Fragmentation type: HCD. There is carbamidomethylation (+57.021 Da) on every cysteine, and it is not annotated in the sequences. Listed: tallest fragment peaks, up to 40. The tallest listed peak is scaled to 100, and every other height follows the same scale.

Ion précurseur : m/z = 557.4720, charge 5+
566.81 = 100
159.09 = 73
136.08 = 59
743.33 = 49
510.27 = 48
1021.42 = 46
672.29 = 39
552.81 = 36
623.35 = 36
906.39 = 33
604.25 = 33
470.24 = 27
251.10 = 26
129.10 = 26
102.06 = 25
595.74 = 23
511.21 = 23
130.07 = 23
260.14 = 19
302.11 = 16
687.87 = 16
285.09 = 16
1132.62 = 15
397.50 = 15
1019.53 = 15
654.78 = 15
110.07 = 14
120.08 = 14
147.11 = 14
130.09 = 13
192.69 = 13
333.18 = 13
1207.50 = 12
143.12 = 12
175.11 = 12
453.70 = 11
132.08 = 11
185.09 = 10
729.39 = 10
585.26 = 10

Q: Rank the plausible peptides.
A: KEKHYYIGIIETTWDYASDHGEK
Conf.: high
Alternatives: none in contention

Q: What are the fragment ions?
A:
mz,ion
102.06,imm(E)
110.07,imm(H)
129.10,y_1-H2O
130.09,y_1-NH3
136.08,imm(Y)
147.11,y_1
159.09,imm(W)
302.11,int. WD
333.18,y_3
453.70,y_8^2
470.24,y_4
510.27,b_8^2
511.21,y_9^2
566.81,b_9^2
585.26,y_5
595.74,y_10-NH3^2
604.25,y_10^2
623.35,b_10^2
654.78,y_11^2
672.29,y_6
687.87,b_11^2
729.39,b_12-H2O^2
743.33,y_7
906.39,y_8
1019.53,b_8
1021.42,y_9
1132.62,b_9
1207.50,y_10